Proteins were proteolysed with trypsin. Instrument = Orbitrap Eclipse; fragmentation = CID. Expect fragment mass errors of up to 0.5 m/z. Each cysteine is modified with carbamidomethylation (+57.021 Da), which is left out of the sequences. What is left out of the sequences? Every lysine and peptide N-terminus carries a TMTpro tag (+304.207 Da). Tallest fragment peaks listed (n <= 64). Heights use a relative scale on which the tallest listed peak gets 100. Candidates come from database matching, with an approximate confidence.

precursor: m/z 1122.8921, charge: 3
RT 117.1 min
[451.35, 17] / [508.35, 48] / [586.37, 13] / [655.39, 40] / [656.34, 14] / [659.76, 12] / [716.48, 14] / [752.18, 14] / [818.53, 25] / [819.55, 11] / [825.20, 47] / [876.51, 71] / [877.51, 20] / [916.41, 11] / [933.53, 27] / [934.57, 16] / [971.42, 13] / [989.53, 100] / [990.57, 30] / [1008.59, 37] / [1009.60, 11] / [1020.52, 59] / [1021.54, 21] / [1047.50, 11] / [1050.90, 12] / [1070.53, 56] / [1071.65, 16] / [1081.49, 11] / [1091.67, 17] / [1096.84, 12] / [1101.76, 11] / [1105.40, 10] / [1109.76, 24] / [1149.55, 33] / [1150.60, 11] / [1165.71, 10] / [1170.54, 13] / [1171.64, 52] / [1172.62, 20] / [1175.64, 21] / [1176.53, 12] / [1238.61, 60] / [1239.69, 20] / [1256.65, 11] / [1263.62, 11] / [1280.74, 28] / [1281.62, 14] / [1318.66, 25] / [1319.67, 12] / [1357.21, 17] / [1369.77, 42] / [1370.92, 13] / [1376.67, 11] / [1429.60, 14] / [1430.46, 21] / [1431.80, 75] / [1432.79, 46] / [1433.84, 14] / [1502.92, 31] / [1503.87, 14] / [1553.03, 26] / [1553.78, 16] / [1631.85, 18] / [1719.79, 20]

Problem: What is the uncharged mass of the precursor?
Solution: It comes to 3365.654 Da, via (m/z − 1.00728) × 3.

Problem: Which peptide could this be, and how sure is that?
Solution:
  FIDNTLYFIAEDDENLESDYFGK (firm, 99%)

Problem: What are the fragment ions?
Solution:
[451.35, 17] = y1 / [508.35, 48] = y2 / [586.37, 13] = b7++ / [655.39, 40] = y3 / [656.34, 14] = y3 M+1 / [659.76, 12] = ? / [716.48, 14] = ? / [752.18, 14] = ? / [818.53, 25] = y4 / [819.55, 11] = y4 M+1 / [825.20, 47] = ? / [876.51, 71] = ? / [877.51, 20] = ? / [916.41, 11] = ? / [933.53, 27] = y5 / [934.57, 16] = y5 M+1 / [971.42, 13] = ? / [989.53, 100] = ? / [990.57, 30] = ? / [1008.59, 37] = b6 / [1009.60, 11] = b6 M+1 / [1020.52, 59] = y6 / [1021.54, 21] = y6 M+1 / [1047.50, 11] = ? / [1050.90, 12] = ? / [1070.53, 56] = ? / [1071.65, 16] = ? / [1081.49, 11] = ? / [1091.67, 17] = ? / [1096.84, 12] = ? / [1101.76, 11] = ? / [1105.40, 10] = ? / [1109.76, 24] = b16++ / [1149.55, 33] = y7 / [1150.60, 11] = y7 M+1 / [1165.71, 10] = ? / [1170.54, 13] = ? / [1171.64, 52] = b7 / [1172.62, 20] = b7 M+1 / [1175.64, 21] = ? / [1176.53, 12] = ? / [1238.61, 60] = ? / [1239.69, 20] = ? / [1256.65, 11] = ? / [1263.62, 11] = ? / [1280.74, 28] = ? / [1281.62, 14] = ? / [1318.66, 25] = b8 / [1319.67, 12] = b8 M+1 / [1357.21, 17] = ? / [1369.77, 42] = ? / [1370.92, 13] = ? / [1376.67, 11] = y9 / [1429.60, 14] = ? / [1430.46, 21] = b21++ / [1431.80, 75] = b9 / [1432.79, 46] = b9 M+1 / [1433.84, 14] = ? / [1502.92, 31] = b10 / [1503.87, 14] = b10 M+1 / [1553.03, 26] = ? / [1553.78, 16] = ? / [1631.85, 18] = b11 / [1719.79, 20] = ?

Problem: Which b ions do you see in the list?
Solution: b6, b7, b8, b9, b10, b11, b16 and b21.

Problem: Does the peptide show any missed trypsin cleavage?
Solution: No missed sites.

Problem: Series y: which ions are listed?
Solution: y1, y2, y3, y4, y5, y6, y7 and y9.